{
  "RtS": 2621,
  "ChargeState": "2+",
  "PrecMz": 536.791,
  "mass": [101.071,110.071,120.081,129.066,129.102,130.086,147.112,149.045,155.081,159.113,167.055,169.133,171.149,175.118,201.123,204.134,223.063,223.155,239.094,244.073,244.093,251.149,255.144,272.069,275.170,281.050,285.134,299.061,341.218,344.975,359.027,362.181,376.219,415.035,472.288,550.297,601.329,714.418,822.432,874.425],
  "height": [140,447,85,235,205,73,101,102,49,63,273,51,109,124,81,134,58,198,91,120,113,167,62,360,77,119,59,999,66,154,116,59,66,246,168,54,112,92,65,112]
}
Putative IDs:
1. HLEGLFTAGK (near certain)
Mods: none; Chemical formula: C49H77N13O14; Theoretical neutral mass: 1071.5713 Da; Share of listed intensity explained: 29%; Bond coverage: 6 of 9; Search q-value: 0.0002; Stretches of unproven order: H1-L2, E3-L5
Fragment matches: 110.07 Imm-H | 120.08 Imm-F | 129.10 y1-18 | 130.09 y1-17 | 147.11 y1 | 204.13 y2 | 223.16 a2 | 251.15 b2 | 275.17 y3 | 362.18 b3-18 | 376.22 y4 | 550.30 b5 | 822.43 y8

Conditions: Protease for the digest: trypsin. Precursors were fragmented using HCD; instrument: Q Exactive HF.